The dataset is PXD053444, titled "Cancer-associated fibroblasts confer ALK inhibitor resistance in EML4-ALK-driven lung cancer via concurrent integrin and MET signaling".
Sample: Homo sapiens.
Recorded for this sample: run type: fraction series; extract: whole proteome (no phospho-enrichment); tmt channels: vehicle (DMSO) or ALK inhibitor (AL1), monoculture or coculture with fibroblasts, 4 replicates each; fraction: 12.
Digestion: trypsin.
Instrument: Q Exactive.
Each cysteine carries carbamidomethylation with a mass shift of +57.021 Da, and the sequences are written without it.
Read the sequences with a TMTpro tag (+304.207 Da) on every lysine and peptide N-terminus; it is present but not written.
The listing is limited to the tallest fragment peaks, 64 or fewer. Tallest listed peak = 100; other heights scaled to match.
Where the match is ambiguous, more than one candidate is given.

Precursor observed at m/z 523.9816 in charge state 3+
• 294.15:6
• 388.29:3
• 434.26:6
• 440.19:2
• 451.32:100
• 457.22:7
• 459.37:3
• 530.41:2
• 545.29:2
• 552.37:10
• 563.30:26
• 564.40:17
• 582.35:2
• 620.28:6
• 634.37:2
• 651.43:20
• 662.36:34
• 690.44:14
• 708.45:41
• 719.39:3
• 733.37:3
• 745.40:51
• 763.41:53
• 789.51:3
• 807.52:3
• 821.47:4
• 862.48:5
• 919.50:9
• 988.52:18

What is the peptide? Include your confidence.
EEVTVGSLK, probability 99%

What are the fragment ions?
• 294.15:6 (unknown)
• 388.29:3 (unknown)
• 434.26:6 (b1)
• 440.19:2 (unknown)
• 451.32:100 (y1)
• 457.22:7 (unknown)
• 459.37:3 (unknown)
• 530.41:2 (unknown)
• 545.29:2 (b2-H2O)
• 552.37:10 (unknown)
• 563.30:26 (b2)
• 564.40:17 (y2)
• 582.35:2 (unknown)
• 620.28:6 (unknown)
• 634.37:2 (a3)
• 651.43:20 (y3)
• 662.36:34 (b3)
• 690.44:14 (y4-H2O)
• 708.45:41 (y4)
• 719.39:3 (unknown)
• 733.37:3 (unknown)
• 745.40:51 (b4-H2O)
• 763.41:53 (b4)
• 789.51:3 (y5-H2O)
• 807.52:3 (y5)
• 821.47:4 (unknown)
• 862.48:5 (b5)
• 919.50:9 (b6)
• 988.52:18 (b7-H2O)

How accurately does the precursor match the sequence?
Error in ppm: -2.6 (calculated m/z 523.9830).

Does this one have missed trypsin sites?
Zero missed sites.

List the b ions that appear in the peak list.
b1, b2, b3, b4, b5 and b6.

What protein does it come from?
Stimulator of interferon genes protein (STING1, Q86WV6), residues 339 to 347.